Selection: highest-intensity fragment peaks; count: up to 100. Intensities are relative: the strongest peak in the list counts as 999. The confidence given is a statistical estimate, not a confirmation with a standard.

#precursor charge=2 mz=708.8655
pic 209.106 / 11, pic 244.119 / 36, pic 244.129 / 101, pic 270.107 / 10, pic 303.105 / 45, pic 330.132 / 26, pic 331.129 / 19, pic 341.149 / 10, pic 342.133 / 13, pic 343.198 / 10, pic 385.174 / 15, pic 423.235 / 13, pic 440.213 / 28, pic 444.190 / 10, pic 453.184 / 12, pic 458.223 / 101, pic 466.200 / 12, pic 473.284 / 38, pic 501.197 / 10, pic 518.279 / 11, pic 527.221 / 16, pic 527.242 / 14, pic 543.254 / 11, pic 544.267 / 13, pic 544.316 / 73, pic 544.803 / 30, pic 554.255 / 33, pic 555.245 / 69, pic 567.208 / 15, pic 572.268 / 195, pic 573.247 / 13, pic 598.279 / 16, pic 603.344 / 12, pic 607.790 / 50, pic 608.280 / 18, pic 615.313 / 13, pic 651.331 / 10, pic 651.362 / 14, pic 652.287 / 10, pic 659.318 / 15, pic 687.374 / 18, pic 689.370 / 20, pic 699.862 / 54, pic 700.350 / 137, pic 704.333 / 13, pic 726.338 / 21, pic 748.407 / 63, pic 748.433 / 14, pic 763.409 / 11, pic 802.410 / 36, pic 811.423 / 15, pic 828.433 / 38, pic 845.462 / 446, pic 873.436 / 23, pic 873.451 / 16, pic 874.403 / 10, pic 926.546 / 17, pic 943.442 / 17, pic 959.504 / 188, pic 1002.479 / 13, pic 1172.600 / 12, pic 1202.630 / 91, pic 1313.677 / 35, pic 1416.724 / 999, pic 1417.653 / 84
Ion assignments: 244.129: int DK | 330.132: b3 | 343.198: int VDK | 423.235: y8²⁺ | 440.213: b4-H2O | 458.223: b4 | 473.284: y4 | 544.316: y5 | 554.255: b5-H2O | 555.245: b5-NH3 | 572.268: b5 | 651.362: y12²⁺ | 652.287: b6-NH3 | 699.862: parent-H2O²⁺ | 700.350: parent-NH3²⁺ | 726.338: b7 | 748.407: y7 | 828.433: y8-NH3 | 845.462: y8 | 959.504: y9 | 1202.630: y11 | 1416.724: parent
Peptide: DVDKNPGFAGQLR
Probability correct: 99%
PTMs: none | Mass error: +0.5 ppm | Backbone bonds with an ion: 9 of 12 | Species: Caulobacter vibrioides | Termini: one end was not made by the enzyme

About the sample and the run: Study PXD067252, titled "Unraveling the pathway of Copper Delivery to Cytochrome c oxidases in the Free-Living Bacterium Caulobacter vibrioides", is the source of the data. Sampled organism(s): Caulobacter vibrioides NA1000. Recorded for this sample: strain: NA1000; material: whole cells. Digestion protease: trypsin. Measurements were performed with timsTOF Pro as the instrument.